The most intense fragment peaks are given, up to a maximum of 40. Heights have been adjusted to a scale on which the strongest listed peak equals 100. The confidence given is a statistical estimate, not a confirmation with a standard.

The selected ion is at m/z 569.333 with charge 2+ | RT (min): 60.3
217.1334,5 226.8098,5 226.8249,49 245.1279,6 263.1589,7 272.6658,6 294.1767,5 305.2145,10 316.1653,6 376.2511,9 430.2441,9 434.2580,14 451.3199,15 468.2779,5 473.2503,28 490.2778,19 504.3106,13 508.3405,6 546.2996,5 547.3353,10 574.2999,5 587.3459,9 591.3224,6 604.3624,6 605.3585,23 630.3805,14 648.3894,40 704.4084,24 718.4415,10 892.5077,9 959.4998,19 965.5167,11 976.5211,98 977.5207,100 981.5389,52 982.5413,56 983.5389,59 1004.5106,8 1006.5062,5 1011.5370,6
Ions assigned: 490.2778 y4, 591.3224 y5 +T, 704.4084 y6 +L, 434.2580 b1 +(tmtpro)-E, 547.3353 b2 +L, 648.3894 b3 +T, 892.5077 b5 +PF, 473.2503 y4-NH3, 574.2999 y5-NH3, 630.3805 b3-H2O, 316.1653 internal PFA, 305.2145 intact tag
Best match: (tmtpro)-ELTPFAR (0.98)
Modifications: a TMTpro tag on the N-terminus; Chemical formula: C46[13C]7H85N11[15N]2O14; Explained intensity: 23%; Bonds covered: 4 of 6; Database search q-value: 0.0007; Protein: Penicillin-binding protein (Bd0141, Q6MRE6); Protein's organism: Bdellovibrio bacteriovorus; Stretches of unproven order: P4-F5, A6-R7

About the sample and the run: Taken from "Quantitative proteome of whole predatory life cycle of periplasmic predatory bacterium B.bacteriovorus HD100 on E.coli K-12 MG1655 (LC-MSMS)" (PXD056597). The sample was taken from Bdellovibrio bacteriovorus HD100. The sample: strain: HD100 and K-12 MG1655; material: cell pellet; genotype: wild type; medium: Ca/HEPES buffer. Cleavage enzyme: trypsin. MS used: Orbitrap Fusion Lumos.